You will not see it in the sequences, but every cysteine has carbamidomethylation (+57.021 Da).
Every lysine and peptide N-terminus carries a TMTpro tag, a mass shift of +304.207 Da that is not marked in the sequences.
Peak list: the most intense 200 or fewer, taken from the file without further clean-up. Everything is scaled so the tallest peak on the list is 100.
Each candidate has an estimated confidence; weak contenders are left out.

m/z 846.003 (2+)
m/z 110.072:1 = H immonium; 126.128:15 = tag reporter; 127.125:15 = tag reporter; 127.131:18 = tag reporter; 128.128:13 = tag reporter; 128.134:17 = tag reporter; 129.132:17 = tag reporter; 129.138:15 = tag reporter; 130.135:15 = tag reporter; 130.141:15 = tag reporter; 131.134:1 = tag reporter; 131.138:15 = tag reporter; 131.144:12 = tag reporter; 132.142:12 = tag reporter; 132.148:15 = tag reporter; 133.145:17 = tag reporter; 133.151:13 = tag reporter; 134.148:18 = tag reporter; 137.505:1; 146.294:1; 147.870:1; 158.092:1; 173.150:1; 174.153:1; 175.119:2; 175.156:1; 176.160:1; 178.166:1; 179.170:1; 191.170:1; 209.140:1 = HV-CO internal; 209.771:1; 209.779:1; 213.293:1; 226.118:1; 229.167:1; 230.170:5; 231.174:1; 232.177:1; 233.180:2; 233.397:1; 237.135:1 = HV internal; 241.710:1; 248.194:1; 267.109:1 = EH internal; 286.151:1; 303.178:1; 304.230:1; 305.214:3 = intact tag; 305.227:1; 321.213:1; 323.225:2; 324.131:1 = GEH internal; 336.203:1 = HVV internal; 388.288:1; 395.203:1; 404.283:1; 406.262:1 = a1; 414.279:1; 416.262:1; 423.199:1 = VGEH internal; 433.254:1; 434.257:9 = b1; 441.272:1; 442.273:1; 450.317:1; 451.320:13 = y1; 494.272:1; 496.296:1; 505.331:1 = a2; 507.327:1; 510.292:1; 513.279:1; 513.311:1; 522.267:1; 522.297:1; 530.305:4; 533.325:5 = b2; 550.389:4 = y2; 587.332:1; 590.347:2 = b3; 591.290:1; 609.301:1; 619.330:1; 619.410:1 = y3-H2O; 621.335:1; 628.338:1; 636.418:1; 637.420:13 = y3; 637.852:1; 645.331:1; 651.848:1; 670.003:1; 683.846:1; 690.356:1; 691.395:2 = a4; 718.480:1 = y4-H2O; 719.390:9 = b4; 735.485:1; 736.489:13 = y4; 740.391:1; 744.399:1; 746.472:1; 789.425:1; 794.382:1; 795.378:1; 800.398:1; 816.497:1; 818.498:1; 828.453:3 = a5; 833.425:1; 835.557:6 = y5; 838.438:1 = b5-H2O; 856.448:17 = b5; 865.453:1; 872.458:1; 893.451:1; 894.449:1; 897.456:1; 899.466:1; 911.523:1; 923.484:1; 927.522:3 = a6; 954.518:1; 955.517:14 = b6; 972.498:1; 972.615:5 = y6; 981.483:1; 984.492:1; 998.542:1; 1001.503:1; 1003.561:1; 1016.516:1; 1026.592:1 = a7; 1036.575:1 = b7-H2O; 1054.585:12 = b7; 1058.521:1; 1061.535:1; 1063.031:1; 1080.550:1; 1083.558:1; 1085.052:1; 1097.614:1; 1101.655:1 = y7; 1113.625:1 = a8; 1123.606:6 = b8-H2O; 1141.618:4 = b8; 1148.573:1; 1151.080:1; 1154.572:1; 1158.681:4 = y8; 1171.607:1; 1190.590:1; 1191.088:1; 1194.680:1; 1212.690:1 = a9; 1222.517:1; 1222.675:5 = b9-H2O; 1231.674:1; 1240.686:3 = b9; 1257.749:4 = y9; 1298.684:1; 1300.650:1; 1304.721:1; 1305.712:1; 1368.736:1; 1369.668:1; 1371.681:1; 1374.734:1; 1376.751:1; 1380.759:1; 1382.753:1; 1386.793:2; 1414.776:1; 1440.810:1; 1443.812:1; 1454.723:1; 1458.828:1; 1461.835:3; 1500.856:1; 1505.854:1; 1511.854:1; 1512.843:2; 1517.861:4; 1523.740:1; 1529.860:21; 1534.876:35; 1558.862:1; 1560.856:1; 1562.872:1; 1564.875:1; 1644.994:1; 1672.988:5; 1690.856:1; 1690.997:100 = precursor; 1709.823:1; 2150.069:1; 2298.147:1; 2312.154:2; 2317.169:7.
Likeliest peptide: EVGEHVVSVK
Confidence: 99%
Other possibilities: none
Mods: only the fixed ones; Formula: C63[13C]14H129N15[15N]4O22; Calculated monoisotopic mass: 1689.9911 Da; Share of listed intensity explained: 78%; Cleavages seen: 9 of 9; Source protein: Filamin-C (FLNC, A0A9F5IMK9); Order not fixed by the main ion series: none

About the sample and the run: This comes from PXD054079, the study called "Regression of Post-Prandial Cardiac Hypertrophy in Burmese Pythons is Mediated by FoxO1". Sample: Python bivittatus. The sample: material: heart ventricle tissue; mixed: pooled feeding timepoints (TMT multiplex). Cleavage enzyme: trypsin. Spectra were acquired on Q Exactive HF-X. Fragments with a clear isotope pattern were recalculated as singly charged ions.